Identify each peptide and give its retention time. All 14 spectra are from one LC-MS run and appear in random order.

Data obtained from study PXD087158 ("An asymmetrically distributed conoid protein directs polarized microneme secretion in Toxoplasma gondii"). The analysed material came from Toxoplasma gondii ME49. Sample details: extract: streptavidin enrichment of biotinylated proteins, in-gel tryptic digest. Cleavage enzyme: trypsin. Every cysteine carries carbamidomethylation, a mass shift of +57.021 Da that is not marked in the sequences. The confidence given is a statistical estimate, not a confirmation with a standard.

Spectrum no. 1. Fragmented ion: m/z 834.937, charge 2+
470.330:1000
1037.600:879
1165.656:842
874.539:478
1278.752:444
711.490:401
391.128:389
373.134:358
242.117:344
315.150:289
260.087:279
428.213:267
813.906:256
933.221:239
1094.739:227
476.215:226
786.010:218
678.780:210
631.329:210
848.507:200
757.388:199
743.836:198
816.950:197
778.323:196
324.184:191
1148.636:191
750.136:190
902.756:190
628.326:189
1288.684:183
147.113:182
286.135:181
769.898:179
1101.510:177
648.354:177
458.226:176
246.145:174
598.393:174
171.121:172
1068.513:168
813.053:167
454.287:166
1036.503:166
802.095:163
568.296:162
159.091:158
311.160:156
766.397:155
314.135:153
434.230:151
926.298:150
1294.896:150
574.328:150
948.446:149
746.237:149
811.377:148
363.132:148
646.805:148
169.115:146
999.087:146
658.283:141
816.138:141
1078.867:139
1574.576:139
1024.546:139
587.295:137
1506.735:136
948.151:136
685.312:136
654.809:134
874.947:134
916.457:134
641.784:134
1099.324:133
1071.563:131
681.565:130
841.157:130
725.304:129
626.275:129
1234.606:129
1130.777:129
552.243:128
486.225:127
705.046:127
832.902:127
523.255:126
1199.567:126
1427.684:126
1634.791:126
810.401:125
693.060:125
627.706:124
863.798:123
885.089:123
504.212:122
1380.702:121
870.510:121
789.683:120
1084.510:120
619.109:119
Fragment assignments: 147.113 y1 +K, 470.330 y4 +PLL, 598.393 y5 +Q, 874.539 y7 +YL, 1037.600 y8 +Y, 1165.656 y9 +Q, 1278.752 y10 +L, 260.087 b3 +GDS, 391.128 b4 +M, 504.212 b5 +L, 1148.636 y9-NH3, 363.132 a4, 476.215 a5
First choice: GDSMLQYYLQPLLK
Estimated probability: 99%
Retention time: 85.3 min

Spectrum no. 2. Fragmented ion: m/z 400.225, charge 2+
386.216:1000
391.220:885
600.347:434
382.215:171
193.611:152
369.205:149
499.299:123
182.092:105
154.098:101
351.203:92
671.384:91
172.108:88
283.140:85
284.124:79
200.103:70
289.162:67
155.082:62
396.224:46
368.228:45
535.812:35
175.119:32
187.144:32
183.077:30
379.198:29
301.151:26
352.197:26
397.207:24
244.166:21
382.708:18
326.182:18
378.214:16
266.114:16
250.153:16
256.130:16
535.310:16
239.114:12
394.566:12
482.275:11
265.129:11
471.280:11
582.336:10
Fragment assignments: 175.119 y1 +R, 289.162 y3 +GG, 386.216 y4 +P, 193.611 y4++, 499.299 y5 +L, 250.153 y5++, 600.347 y6 +T, 671.384 y7 +A, 200.103 b2 +QA, 301.151 b3 +T, 482.275 y5-NH3, 582.336 y6-H2O, 182.092 b2-H2O, 183.077 b2-NH3, 283.140 b3-H2O, 284.124 b3-NH3, 396.224 b4-H2O, 397.207 b4-NH3, 172.108 a2, 391.220 parent-H2O++, 155.082 internal PG
First choice: QATLPGGR
Estimated probability: 99%
Retention time: 12.4 min

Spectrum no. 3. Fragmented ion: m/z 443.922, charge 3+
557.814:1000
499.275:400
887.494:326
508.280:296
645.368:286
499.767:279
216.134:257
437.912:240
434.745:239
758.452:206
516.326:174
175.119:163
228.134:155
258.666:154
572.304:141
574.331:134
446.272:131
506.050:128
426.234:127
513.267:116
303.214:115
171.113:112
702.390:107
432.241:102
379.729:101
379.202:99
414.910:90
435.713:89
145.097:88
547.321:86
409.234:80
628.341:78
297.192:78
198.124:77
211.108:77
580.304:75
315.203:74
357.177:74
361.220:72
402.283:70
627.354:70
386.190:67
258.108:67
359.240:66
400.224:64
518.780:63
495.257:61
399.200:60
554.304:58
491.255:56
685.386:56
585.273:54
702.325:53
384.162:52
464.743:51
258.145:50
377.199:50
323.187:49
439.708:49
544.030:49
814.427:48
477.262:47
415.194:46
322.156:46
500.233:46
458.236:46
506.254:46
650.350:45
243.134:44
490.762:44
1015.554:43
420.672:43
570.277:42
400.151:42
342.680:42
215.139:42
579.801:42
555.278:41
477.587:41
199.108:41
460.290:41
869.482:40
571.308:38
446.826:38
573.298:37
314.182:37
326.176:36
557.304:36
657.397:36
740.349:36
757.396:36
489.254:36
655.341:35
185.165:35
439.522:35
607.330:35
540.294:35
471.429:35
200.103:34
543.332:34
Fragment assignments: 175.119 y1 +R, 303.214 y2 +K, 402.283 y3 +V, 516.326 y4 +N, 258.666 y4++, 645.368 y5 +E, 323.187 y5++, 758.452 y6 +I, 379.729 y6++, 887.494 y7 +E, 1015.554 y8 +Q, 508.280 y8++, 557.814 y9++ +V, 414.910 y10+++ +K, 216.134 b2 +SK, 315.203 b3 +V, 572.304 b5 +QE, 685.386 b6 +I, 814.427 b7 +E, 464.743 b8++ +N, 627.354 y5-H2O, 628.341 y5-NH3, 314.182 y5-H2O++, 869.482 y7-H2O, 499.275 y8-H2O++, 499.767 y8-NH3++, 198.124 b2-H2O, 199.108 b2-NH3, 297.192 b3-H2O, 426.234 b4-NH3, 555.278 b5-NH3, 657.397 a6, 215.139 internal EI-CO, 228.134 internal VQ, 243.134 internal EI, 258.108 internal QE, 357.177 internal VQE, 500.233 internal QEIE
First choice: SKVQEIENVKR
Estimated probability: 99%
Retention time: 12.6 min

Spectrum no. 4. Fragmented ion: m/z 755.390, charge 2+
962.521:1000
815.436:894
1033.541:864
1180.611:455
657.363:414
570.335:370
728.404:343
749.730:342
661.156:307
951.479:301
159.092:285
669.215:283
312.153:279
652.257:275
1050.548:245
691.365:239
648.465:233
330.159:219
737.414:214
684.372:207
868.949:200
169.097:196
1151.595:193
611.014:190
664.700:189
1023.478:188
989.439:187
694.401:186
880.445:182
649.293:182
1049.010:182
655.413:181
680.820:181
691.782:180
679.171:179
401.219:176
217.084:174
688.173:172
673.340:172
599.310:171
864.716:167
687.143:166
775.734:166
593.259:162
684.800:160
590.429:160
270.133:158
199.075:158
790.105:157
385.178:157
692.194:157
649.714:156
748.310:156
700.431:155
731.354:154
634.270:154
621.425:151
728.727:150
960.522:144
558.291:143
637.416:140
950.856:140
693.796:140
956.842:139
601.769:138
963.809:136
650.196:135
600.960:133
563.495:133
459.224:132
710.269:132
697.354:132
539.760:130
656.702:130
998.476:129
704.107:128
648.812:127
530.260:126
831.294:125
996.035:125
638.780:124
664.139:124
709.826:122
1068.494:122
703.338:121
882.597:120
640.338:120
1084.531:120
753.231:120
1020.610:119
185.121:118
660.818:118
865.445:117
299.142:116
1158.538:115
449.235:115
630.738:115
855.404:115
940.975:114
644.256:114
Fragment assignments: 570.335 y5, 657.363 y6 +S, 728.404 y7 +A, 815.436 y8 +S, 1033.541 y10 +AF, 1180.611 y11 +F, 217.084 b2 +ES, 640.338 y6-NH3, 312.153 b3-H2O, 459.224 b4-H2O, 530.260 b5-H2O
First choice: ESLFAFSASPGQLR
Estimated probability: 99%
Retention time: 63.3 min

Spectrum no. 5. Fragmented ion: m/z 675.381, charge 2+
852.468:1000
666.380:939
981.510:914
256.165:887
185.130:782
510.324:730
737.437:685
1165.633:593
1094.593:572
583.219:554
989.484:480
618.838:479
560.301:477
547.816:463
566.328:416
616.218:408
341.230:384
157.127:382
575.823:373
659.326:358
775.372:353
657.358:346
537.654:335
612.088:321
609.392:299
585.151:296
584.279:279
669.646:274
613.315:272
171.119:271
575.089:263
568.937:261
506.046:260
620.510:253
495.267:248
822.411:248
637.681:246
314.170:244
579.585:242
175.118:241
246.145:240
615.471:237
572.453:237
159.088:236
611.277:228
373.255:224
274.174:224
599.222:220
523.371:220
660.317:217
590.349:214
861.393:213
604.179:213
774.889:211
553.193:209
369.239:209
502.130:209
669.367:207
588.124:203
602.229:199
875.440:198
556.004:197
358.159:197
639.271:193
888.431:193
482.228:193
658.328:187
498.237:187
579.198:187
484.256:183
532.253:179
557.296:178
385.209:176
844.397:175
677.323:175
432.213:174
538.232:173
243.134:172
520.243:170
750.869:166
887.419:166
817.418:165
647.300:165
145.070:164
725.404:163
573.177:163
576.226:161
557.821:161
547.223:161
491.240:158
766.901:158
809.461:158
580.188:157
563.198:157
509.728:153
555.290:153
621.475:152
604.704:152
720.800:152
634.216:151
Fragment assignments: 175.118 y1 +R, 373.255 y3 +VV, 737.437 y7, 852.468 y8 +D, 981.510 y9 +E, 1094.593 y10 +L, 1165.633 y11 +A, 618.838 y12++ +A, 185.130 b2 +IA, 256.165 b3 +A, 613.315 b6 +LED, 666.380 parent-H2O++, 314.170 internal ALE, 358.159 internal LED, 385.209 internal AALE
First choice: IAALEDAGVHVVR
Estimated probability: 99%
Retention time: 36.8 min

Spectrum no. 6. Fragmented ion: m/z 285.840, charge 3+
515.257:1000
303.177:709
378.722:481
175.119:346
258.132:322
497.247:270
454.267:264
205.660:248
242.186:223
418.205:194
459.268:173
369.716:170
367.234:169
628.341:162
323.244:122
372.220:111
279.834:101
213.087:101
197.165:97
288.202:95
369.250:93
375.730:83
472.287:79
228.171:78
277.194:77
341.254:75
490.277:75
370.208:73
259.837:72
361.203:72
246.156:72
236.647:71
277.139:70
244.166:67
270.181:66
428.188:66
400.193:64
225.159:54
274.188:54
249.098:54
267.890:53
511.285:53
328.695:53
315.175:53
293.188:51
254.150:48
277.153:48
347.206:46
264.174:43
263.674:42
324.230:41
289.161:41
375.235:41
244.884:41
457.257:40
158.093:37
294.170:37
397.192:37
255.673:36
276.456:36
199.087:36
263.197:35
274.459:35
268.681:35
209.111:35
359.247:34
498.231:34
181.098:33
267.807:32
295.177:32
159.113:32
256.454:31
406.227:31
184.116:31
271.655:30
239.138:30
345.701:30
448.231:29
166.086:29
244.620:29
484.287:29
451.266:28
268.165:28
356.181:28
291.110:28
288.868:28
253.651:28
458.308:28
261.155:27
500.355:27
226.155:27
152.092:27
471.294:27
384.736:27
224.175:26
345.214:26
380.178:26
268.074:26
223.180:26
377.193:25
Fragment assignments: 175.119 y1 +R, 246.156 y2 +A, 303.177 y3 +G, 152.092 y3++, 418.205 y4 +D, 515.257 y5 +P, 258.132 y5++, 628.341 y6 +L, 378.722 y7++ +K, 228.171 b2 +VK, 341.254 b3 +L, 158.093 y1-NH3, 400.193 y4-H2O, 497.247 y5-H2O, 498.231 y5-NH3, 369.716 y7-H2O++, 370.208 y7-NH3++, 323.244 b3-H2O, 324.230 b3-NH3, 268.165 b5-H2O++, 279.834 parent-H2O+++, 213.087 internal PD, 242.186 internal KL, 454.267 internal KLPD
First choice: VKLPDGAR
Estimated probability: 99%
Retention time: 13.8 min

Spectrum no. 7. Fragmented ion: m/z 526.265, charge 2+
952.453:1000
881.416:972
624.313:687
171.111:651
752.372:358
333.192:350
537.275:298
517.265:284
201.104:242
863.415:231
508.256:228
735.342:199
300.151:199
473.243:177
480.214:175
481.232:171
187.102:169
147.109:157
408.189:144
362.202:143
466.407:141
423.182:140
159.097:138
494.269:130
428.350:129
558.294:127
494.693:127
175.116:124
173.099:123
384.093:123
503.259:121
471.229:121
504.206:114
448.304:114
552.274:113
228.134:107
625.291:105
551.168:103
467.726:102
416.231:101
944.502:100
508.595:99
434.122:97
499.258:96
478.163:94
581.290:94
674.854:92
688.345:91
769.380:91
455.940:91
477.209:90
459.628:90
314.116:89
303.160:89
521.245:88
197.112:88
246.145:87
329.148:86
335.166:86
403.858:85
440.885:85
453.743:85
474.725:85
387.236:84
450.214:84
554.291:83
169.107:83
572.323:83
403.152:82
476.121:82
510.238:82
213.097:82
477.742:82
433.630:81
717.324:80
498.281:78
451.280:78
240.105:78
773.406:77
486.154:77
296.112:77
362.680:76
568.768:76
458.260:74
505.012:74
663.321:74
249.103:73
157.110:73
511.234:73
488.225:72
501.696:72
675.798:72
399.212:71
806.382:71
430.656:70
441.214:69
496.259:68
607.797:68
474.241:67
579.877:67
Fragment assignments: 333.192 y2 +WK, 537.275 y4 +GF, 624.313 y5 +S, 752.372 y6 +Q, 881.416 y7 +E, 441.214 y7++, 952.453 y8 +A, 171.111 b2 +VA, 300.151 b3 +E, 735.342 y6-NH3, 467.726 y8-H2O++, 517.265 parent-H2O++, 329.148 internal AEQ
First choice: VAEQSGFWK
Estimated probability: 99%
Retention time: 30.4 min

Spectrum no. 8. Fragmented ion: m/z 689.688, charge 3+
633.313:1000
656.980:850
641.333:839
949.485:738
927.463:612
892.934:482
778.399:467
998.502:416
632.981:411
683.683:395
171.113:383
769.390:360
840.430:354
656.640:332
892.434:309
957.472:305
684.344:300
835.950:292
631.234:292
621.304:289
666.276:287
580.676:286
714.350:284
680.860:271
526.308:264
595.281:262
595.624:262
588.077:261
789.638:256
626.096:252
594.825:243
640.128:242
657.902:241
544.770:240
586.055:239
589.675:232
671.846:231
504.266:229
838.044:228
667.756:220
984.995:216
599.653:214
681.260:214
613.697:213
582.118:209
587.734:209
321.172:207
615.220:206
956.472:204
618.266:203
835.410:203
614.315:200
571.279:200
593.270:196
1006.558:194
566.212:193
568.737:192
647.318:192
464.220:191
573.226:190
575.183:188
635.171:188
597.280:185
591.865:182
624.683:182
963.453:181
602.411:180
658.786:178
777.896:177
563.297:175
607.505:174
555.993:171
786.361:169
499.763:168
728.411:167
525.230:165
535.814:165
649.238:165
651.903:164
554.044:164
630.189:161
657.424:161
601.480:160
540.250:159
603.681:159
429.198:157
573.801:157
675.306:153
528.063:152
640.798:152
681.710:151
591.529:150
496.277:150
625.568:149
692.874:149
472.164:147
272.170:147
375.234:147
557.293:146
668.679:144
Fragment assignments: 375.234 y3 +LSR, 641.333 y5 +HE, 321.172 y5++, 769.390 y6 +Q, 840.430 y7 +A, 927.463 y8 +S, 998.502 y9 +A, 777.896 y14++, 835.410 y15++ +D, 892.434 y16++ +N, 632.981 y17+++ +L, 171.113 b2 +VA, 956.472 b9, 614.315 b12++ +LAS, 683.683 parent-H2O+++, 892.934 y16++ iso1
First choice: VALNDKDEALASAQHELSR
Estimated probability: 99%
Retention time: 37.4 min

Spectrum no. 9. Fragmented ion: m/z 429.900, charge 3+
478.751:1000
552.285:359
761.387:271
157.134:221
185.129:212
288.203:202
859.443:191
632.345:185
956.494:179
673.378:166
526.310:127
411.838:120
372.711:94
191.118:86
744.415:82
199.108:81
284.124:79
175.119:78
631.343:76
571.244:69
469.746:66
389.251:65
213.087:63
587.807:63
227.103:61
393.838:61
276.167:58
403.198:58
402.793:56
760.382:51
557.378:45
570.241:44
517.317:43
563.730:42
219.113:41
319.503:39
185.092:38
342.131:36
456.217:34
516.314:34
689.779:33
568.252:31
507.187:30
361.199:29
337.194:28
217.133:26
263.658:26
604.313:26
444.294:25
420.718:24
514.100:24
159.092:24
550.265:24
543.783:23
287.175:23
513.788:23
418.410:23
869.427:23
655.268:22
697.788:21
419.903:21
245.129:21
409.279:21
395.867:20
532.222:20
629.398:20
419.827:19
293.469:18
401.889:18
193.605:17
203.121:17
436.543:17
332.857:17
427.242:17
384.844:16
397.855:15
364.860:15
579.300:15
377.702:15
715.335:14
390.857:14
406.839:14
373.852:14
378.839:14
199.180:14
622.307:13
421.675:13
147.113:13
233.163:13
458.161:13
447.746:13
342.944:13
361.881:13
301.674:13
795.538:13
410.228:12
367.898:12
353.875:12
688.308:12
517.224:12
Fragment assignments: 175.119 y1 +R, 276.167 y2 +T, 389.251 y3 +L, 526.310 y4 +H, 263.658 y4++, 673.378 y5 +F, 337.194 y5++, 744.415 y6 +A, 372.711 y6++, 859.443 y7 +D, 956.494 y8 +P, 478.751 y8++, 319.503 y8+++, 552.285 y9++ +F, 587.807 y10++ +A, 185.129 b2 +LA, 469.746 y8-H2O++, 157.134 a2, 185.092 internal PD-CO, 191.118 internal AF-CO, 213.087 internal PD, 217.133 internal FP-CO, 219.113 internal AF, 245.129 internal FP, 284.124 internal PDA, 568.252 internal PDAFH
First choice: LAFPDAFHLTR
Estimated probability: 99%
Retention time: 59.1 min

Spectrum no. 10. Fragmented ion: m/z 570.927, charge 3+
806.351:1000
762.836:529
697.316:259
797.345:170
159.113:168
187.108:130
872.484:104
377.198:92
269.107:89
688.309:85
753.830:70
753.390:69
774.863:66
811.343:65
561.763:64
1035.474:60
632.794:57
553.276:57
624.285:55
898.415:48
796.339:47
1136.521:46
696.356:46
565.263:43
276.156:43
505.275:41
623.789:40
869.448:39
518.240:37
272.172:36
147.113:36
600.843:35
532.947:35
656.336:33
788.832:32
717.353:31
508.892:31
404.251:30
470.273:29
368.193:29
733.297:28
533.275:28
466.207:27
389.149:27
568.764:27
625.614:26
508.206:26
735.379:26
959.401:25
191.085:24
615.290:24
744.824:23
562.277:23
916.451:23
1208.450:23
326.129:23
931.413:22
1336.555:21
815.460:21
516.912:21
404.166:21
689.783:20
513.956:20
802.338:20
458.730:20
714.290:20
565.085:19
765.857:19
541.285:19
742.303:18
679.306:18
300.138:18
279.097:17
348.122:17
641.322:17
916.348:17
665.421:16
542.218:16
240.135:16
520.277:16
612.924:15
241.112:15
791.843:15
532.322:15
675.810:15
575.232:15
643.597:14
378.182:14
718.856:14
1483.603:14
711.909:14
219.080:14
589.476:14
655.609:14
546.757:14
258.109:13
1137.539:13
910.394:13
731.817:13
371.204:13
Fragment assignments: 147.113 y1 +K, 276.156 y2 +E, 404.251 y3 +K, 696.356 y5 +YE, 898.415 y7 +SD, 1035.474 y8 +H, 518.240 y8++, 1136.521 y9 +T, 568.764 y9++, 632.794 y10++ +Q, 697.316 y11++ +E, 762.836 y12++ +M, 508.892 y12+++, 806.351 y13++ +S, 187.108 b2 +VS, 508.206 b9++, 623.789 y10-H2O++, 624.285 y10-NH3++, 688.309 y11-H2O++, 753.830 y12-H2O++, 797.345 y13-H2O++, 300.138 b3-H2O, 159.113 a2, 191.085 internal SM-CO, 219.080 internal SM, 258.109 internal EQ, 279.097 internal DY, 348.122 internal SME, 389.149 internal MEQ
First choice: VSMEQTHSDYEKEK
Estimated probability: 99%
Retention time: 11.9 min

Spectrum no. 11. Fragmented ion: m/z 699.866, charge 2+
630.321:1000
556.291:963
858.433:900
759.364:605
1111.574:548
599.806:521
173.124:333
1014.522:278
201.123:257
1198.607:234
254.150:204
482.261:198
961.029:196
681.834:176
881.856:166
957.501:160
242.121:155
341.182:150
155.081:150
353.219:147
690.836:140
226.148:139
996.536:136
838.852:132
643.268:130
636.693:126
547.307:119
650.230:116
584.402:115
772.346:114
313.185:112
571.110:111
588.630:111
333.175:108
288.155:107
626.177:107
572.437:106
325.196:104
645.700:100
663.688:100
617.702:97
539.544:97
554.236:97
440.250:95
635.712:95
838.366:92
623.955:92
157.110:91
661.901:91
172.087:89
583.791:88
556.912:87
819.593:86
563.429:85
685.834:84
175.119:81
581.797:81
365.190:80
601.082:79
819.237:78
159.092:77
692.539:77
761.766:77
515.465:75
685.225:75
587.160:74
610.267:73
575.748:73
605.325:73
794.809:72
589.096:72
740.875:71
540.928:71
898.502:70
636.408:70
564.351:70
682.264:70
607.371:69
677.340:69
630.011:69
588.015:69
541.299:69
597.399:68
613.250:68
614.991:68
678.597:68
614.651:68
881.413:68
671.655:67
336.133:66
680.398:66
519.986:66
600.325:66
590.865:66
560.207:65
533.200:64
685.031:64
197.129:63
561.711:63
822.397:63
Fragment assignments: 175.119 y1 +R, 630.321 y6, 759.364 y7 +E, 858.433 y8 +V, 957.501 y9 +V, 1014.522 y10 +G, 1111.574 y11 +P, 556.291 y11++, 1198.607 y12 +S, 599.806 y12++, 201.123 b2 +SI, 288.155 b3 +S, 541.299 b6 +PGV, 157.110 y1-H2O, 155.081 internal PG, 254.150 internal PGV, 341.182 internal SPGV, 353.219 internal PGVV, 482.261 internal PGVVE
First choice: SISPGVVEPAEASR
Estimated probability: 99%
Retention time: 32.0 min

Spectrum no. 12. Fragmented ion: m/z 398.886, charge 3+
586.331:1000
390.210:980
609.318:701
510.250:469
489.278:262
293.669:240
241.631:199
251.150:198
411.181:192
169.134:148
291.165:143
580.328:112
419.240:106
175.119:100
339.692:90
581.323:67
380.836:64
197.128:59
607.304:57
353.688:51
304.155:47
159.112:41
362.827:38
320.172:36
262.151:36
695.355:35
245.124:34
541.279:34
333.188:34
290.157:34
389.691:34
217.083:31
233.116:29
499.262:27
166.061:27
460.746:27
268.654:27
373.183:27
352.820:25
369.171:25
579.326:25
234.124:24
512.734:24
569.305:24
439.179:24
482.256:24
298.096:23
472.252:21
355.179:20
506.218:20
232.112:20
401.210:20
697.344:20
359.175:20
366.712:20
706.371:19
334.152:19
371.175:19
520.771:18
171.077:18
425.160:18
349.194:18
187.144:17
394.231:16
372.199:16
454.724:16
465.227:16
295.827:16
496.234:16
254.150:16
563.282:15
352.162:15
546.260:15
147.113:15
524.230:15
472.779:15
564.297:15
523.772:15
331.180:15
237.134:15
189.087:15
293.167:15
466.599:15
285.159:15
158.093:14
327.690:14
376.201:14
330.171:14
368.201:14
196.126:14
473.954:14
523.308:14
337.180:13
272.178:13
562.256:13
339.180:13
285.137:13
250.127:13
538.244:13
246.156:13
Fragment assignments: 175.119 y1 +R, 262.151 y2 +S, 333.188 y3 +A, 390.210 y4 +G, 489.278 y5 +V, 586.331 y6 +P, 293.669 y6++, 541.279 y10++, 251.150 b2 +LH, 411.181 b3 +C, 510.250 b4 +V, 609.318 b5 +V, 706.371 b6 +P, 353.688 b6++, 158.093 y1-NH3, 245.124 y2-NH3, 372.199 y4-H2O, 373.183 y4-NH3, 472.252 y5-NH3, 569.305 y6-NH3, 285.159 y6-NH3++, 482.256 a4, 581.323 a5, 169.134 internal VP-CO, 197.128 internal VP, 254.150 internal PVG, 298.096 internal HC, 359.175 internal CVV, 496.234 internal HCVV
First choice: LHCVVPVGASR
Estimated probability: 99%
Retention time: 21.1 min

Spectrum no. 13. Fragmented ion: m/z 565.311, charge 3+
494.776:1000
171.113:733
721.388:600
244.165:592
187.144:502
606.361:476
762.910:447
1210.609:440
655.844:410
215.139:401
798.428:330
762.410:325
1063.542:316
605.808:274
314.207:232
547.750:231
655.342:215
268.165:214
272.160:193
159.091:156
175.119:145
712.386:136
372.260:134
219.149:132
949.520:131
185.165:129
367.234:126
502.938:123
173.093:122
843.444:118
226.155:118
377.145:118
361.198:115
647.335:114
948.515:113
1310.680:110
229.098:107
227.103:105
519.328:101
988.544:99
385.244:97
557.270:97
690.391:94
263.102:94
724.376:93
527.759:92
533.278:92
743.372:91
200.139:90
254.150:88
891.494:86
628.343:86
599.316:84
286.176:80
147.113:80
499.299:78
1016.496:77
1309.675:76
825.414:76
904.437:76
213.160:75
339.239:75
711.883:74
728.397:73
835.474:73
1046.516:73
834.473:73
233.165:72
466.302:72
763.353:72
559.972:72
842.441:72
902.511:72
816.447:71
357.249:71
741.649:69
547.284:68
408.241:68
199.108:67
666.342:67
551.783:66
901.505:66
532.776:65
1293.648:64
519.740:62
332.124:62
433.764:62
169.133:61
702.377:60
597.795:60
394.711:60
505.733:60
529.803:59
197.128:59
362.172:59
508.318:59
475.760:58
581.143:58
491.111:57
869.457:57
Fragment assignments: 147.113 y1 +K, 244.165 y2 +P, 372.260 y3 +K, 519.328 y4 +F, 606.361 y5 +S, 721.388 y6 +D, 361.198 y6++, 834.473 y7 +L, 948.515 y8 +N, 1063.542 y9 +D, 1210.609 y10 +F, 605.808 y10++, 1309.675 y11 +V, 655.342 y11++, 711.883 y12++ +L, 762.410 y13++ +T, 171.113 b2 +VA, 272.160 b3 +T, 385.244 b4 +L, 226.155 y2-H2O, 1046.516 y9-NH3, 254.150 b3-H2O, 367.234 b4-H2O, 466.302 b5-H2O, 728.397 b7-H2O, 842.441 b8-H2O, 357.249 a4, 268.165 internal ATL-H2O, 286.176 internal ATL, 314.207 internal TLV, 362.172 internal VFD, 377.145 internal FDN, 762.910 y13++ iso1, 835.474 y7 iso1, 949.520 y8 iso1, 1310.680 y11 iso1
First choice: VATLVFDNLDSFKPK
Estimated probability: 99%
Retention time: 61.9 min

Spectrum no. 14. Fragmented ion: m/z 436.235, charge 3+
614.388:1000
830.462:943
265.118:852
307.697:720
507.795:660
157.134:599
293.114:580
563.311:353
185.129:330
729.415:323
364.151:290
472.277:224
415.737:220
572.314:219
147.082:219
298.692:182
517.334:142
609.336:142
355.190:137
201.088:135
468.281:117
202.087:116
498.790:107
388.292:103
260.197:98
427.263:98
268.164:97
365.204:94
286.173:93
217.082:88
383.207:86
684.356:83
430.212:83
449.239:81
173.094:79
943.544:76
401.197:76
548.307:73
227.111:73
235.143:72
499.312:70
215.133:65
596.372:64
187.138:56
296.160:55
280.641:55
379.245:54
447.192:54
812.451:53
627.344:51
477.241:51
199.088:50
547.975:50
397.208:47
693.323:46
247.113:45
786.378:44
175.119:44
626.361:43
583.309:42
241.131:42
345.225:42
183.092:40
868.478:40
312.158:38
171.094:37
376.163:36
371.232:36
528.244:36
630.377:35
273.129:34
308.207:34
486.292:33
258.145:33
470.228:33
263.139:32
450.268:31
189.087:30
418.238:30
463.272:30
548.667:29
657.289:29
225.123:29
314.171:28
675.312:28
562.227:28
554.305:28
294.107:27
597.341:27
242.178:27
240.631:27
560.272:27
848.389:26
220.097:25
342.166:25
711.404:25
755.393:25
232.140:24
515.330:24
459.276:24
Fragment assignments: 260.197 y2 +LK, 388.292 y3 +K, 517.334 y4 +E, 614.388 y5 +P, 307.697 y5++, 729.415 y6 +D, 830.462 y7 +T, 415.737 y7++, 943.544 y8 +I, 472.277 y8++, 507.795 y9++ +A, 572.314 y10++ +E, 293.114 b2 +YE, 364.151 b3 +A, 596.372 y5-H2O, 298.692 y5-H2O++, 711.404 y6-H2O, 812.451 y7-H2O, 463.272 y8-H2O++, 498.790 y9-H2O++, 563.311 y10-H2O++, 560.272 b5-H2O, 265.118 a2, 157.134 internal AI-CO, 173.094 internal EA-CO, 185.129 internal AI, 189.087 internal TD-CO, 201.088 internal EA, 217.082 internal TD, 258.145 internal EK, 296.160 internal EAI-H2O, 314.171 internal EAI, 371.232 internal EKL, 468.281 internal PEKL, 470.228 internal DPEK
First choice: YEAITDPEKLK
Estimated probability: 99%
Retention time: 28.8 min